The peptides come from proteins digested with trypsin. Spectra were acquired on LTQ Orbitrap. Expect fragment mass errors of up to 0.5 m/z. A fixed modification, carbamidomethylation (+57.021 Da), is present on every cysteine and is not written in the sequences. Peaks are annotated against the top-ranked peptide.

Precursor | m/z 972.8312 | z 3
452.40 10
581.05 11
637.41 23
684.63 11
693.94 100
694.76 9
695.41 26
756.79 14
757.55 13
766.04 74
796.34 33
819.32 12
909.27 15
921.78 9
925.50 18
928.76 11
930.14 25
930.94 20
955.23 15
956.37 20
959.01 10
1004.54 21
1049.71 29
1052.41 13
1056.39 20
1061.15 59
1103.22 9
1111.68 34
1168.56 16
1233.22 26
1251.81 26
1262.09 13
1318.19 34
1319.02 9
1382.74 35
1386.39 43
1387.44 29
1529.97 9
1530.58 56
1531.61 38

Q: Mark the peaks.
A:
581.05 → y5
695.41 → y6
796.34 → y7
909.27 → y8
1056.39 → y9
1530.58 → y13
766.04 → y13(2+)
1049.71 → y19(2+)
1251.81 → y23(2+)
819.32 → b8
637.41 → b13(2+)
1386.39 → b14
693.94 → b14(2+)
1004.54 → b19(2+)
1061.15 → b20(2+)
1111.68 → b21(2+)
1168.56 → b22(2+)
1233.22 → b23(2+)
1262.09 → b24(2+)
1318.19 → b25(2+)
1382.74 → b26(2+)
756.79 → y13-H2O(2+)
955.23 → b10-H2O
684.63 → b14-H2O(2+)
921.78 → b18-H2O(2+)
1052.41 → b20-NH3(2+) or b20-H2O(2+)
1387.44 → b14 M+1
1531.61 → y13 M+1

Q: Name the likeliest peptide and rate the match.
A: DGIEPGHIPGSVNIPFTEFLTNEGLEK[Label:13C(6)]
ID confidence: 99%
Competing matches: n/a

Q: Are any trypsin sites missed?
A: No, none.

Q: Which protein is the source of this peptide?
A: 3-mercaptopyruvate sulfurtransferase (Mpst, Q99J99), residues 198 to 224.

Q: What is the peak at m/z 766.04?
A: m/z: 766.04 | Ion: y13(2+) | Description: the last 13 residues (PFTEFLTNEGLEK), charge 2+

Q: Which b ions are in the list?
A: b8, b13, b14, b19, b20, b21, b22, b23, b24, b25 and b26.